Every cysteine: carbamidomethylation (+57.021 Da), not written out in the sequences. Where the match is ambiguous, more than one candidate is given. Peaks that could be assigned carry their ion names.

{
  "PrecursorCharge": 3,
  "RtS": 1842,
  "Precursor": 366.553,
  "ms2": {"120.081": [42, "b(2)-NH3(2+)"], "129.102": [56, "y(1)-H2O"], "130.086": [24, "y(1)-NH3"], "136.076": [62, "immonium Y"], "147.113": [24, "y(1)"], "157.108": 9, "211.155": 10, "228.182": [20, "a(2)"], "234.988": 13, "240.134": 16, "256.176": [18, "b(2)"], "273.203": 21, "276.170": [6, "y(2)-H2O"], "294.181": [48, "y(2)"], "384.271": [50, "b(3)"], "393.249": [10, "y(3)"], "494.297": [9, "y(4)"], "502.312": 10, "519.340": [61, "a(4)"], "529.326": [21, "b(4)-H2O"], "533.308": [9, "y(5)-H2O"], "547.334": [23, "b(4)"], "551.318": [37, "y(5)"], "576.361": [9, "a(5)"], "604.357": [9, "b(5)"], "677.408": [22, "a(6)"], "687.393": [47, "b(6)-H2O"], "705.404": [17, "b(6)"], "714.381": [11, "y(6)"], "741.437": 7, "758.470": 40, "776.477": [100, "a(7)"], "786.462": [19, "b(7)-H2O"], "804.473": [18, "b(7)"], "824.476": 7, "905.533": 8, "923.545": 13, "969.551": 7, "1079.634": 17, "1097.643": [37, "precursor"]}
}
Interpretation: RVKYGTVFK (very strong)
Chemical formula: C52H84N14O12 | Backbone bonds with an ion: 7 of 8 | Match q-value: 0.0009 | Source protein: Paired amphipathic helix protein Sin3a (SIN3A, Q96ST3) | Residues: 1263-1271 | Observed mass: 1096.637 Da | Residues the ladder does not order: R1-V2

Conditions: organism=Homo sapiens. Immunopeptidomics of the Jurkat T-cell leukemia line, in which HLA class I peptides were isolated after cell lysis with different detergents at concentrations above or below their critical micelle concentration. The data serve to test a computational pipeline that refines peptide-spectrum assignment using the HLA allele binding specificities of the cell line. The peptides were analyzed without enzymatic digestion. Note that the instrument was Orbitrap Fusion Lumos.